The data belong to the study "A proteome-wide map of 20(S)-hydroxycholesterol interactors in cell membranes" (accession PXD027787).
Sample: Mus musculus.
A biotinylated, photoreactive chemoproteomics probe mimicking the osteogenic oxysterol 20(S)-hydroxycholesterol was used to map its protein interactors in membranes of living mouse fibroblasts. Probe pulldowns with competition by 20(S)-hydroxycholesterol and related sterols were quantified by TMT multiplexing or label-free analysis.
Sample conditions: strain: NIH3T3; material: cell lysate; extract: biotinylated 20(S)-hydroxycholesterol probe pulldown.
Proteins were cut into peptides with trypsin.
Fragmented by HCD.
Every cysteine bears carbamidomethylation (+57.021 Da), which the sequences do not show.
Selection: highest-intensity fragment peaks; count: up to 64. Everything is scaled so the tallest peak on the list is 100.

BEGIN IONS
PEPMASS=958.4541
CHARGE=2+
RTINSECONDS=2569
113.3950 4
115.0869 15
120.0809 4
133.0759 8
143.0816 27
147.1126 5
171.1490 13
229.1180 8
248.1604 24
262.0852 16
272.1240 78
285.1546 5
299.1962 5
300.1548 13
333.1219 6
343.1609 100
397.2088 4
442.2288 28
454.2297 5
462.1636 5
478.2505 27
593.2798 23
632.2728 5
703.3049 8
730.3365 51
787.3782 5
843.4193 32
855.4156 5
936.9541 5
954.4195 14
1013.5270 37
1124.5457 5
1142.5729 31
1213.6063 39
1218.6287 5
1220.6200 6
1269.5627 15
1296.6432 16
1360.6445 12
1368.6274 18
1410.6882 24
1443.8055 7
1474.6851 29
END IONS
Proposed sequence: [Carbamyl]-VEAVNM[Oxidation]AEGIIHDTETK
Reliability: 0.90
Calculated monoisotopic mass: 1914.8993 Da
Precursor error: -3.0 ppm
Explained intensity: 83%
Backbone bonds with an ion: 14 of 16
Organism: Mus musculus
Observed mass: 1914.894 Da
Identified fragments: 147.1126 = y1 | 248.1604 = y2 | 478.2505 = y4 | 593.2798 = y5 | 730.3365 = y6 | 843.4193 = y7 | 1013.5270 = y9 | 1142.5729 = y10 | 1213.6063 = y11 | 1360.6445 = y12 | 1474.6851 = y13 | 787.3782 = y14 2+ | 143.0816 = b1 | 272.1240 = b2 | 343.1609 = b3 | 442.2288 = b4 | 703.3049 = b6 | 1296.6432 = y12-CH4SO | 1410.6882 = y13-CH4SO | 115.0869 = a1 | 262.0852 = internal NM[Oxidation] | 285.1546 = internal AVN | 300.1548 = internal EAV | 333.1219 = internal NM[Oxidation]A | 462.1636 = internal NM[Oxidation]AE